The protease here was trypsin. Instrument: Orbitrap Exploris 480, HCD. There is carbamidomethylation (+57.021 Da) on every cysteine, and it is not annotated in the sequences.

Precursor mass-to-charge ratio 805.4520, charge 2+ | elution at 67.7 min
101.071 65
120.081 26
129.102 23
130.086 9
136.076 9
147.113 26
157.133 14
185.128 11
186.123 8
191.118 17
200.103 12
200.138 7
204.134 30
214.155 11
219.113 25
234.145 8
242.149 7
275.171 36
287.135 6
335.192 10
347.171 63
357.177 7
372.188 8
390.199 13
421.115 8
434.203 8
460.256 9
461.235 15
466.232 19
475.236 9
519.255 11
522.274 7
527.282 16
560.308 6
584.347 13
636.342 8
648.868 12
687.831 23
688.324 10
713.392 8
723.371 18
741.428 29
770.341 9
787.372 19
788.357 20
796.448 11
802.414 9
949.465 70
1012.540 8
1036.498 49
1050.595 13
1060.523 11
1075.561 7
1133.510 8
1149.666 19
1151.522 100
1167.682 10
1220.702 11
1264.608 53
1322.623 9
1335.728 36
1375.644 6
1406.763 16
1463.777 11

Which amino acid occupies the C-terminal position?
Residue: lysine (K).

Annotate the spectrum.
mz,ion
275.171,y3
1335.728,b12
204.134,y2
147.113,y1
129.102,y1-H2O
1149.666,y11-H2O
1406.763,b13
461.235,b8-NH3²⁺
157.133,a2
584.347,y11²⁺
648.868,y12²⁺
1463.777,b14
796.448,p-H2O²⁺
185.128,b2
1167.682,y11
460.256,y5
130.086,y1-NH3
713.392,y13²⁺
372.188,y4-NH3
186.123,y2-H2O

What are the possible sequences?
AIEEPLREIVANAGK
Confidence in the match: very high, 99%
Further peaks fit a co-eluting peptide: FAQIDSPESGIMTSK, charge 2, m/z 805.89; its peaks: b2 219.113, y2 234.145, y3 335.192, b3 347.171, y4 466.232, y6 636.342, y7 723.371, y9 949.465, y10 1036.498, y11 1151.522, y12 1264.608